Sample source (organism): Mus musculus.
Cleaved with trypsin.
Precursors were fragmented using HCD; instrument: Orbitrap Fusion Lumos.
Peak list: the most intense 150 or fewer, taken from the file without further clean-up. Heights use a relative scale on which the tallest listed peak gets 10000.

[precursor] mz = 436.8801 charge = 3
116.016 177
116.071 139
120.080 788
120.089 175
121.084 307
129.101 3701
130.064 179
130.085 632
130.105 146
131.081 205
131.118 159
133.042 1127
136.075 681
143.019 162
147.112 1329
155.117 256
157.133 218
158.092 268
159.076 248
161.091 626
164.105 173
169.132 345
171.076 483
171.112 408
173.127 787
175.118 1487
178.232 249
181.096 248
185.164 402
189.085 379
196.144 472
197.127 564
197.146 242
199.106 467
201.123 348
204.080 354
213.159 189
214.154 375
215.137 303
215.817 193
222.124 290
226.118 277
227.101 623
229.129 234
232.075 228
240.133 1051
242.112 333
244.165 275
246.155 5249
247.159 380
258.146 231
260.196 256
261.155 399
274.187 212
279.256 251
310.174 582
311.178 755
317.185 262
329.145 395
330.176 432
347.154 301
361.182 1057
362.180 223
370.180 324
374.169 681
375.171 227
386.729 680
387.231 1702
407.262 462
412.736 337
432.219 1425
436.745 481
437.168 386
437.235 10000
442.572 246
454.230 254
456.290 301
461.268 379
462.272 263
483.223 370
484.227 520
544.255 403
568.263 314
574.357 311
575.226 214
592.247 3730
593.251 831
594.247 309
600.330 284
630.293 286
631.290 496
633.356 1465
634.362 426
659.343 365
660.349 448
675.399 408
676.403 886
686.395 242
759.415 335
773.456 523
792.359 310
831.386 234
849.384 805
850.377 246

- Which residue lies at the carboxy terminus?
  Arginine [R].

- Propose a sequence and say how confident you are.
  TSASIGSLC[Carbamidomethyl]ADAR (confidence 99%)

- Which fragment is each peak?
  246.155 (y2) | 592.247 (y5) | 175.118 (y1) | 432.219 (y4) | 133.042 (imm. C(cam)) | 361.182 (y3) | 593.251 (y5 iso1) | 849.384 (y8) | 161.091 (a2) | 171.076 (b2-18) | 329.145 (b4-18) | 247.159 (y2 iso1) | 189.085 (b2) | 242.112 (b3-18) | 792.359 (y7) | 347.154 (b4) | 158.092 (y1-17) | 181.096 (y3^2) | 229.129 (y2-17) | 575.226 (y5-17)

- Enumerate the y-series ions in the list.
  y1, y2, y3, y4, y5, y7 and y8.

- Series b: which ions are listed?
  b2 and b4.